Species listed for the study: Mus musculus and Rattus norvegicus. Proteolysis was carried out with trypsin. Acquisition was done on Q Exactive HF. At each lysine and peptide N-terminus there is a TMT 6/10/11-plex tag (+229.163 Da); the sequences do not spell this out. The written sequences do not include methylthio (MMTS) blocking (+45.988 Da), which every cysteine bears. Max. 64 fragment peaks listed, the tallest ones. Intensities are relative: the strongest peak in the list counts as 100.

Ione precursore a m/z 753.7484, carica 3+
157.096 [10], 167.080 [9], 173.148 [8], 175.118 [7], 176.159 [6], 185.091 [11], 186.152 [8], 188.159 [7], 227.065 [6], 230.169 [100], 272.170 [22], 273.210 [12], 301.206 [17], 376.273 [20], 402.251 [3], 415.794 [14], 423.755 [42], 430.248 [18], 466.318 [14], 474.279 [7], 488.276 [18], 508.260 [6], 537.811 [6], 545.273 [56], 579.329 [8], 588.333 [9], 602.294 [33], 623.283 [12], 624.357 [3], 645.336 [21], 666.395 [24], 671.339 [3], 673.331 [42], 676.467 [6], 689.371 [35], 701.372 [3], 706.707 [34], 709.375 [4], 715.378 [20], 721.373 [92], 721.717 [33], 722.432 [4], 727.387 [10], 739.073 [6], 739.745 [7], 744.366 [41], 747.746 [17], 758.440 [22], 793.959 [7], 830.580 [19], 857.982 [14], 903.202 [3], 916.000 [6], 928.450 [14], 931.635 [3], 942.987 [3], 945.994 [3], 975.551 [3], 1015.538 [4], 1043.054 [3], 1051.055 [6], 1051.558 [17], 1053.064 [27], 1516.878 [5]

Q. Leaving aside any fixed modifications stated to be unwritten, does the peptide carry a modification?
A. None to report.

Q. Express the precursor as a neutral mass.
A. Neutral mass = 3 × (m/z − 1.00728) = 2258.223 Da.

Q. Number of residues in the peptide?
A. Residue count: 16.

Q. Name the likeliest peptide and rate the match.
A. AEDGAAPSPSSETPKK, probability 0.99

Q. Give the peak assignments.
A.
| m/z | ion |
|---|---|
| 230.169 | cleaved tag |
| 545.273 | b3 |
| 673.331 | b5 |
| 744.366 | b6 |
| 602.294 | b4 |
| 666.395 | y8++ |
| 758.440 | y10++ |
| 645.336 | a5 |
| 376.273 | y1 |
| 830.580 | y3 |
| 430.248 | b2 |
| 301.206 | b1 |
| 747.746 | precursor-H2O+++ |
| 928.450 | b8 |
| 857.982 | y13++ |
| 415.794 | y3++ |
| 466.318 | y4++ |
| 273.210 | a1 |
| 793.959 | y11++ |
| 931.635 | y4 |
| 402.251 | a2 |

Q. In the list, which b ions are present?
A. b1, b2, b3, b4, b5, b6 and b8.